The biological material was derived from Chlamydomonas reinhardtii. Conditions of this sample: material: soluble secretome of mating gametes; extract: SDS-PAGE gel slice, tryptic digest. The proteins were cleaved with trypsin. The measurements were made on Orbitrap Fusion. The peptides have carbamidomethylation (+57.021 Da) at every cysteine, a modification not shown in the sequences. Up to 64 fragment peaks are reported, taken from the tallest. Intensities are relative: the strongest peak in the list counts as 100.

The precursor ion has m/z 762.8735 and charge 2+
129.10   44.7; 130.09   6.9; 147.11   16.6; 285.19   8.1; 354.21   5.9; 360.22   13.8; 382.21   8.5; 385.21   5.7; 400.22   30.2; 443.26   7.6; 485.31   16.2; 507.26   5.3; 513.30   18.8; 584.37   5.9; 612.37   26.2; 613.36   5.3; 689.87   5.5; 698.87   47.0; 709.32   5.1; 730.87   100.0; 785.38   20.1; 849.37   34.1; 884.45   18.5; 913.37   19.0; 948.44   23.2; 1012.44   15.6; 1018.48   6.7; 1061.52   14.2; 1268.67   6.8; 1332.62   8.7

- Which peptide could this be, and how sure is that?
  KGVDIVGM[+15.9949]SDM[+15.9949]GGVK
Assignment confidence: very strong, 99%

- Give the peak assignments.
  y1: 147.11
y4: 360.22
y5: 507.26
y7: 709.32
y9: 913.37
y10: 1012.44
b3: 285.19
b4: 400.22
b5: 513.30
b6: 612.37
b10: 1018.48
y1-H2O: 129.10
y1-NH3: 130.09
y5-CH4SO: 443.26
y9-CH4SO: 849.37
y10-CH4SO: 948.44
b4-H2O: 382.21
a5: 485.31
a6: 584.37
prec-CH4SO^2+: 730.87
internal GVDI: 385.21

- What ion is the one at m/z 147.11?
  That's y1 at m/z 147.11, in other words the last residue (K), charge 1+.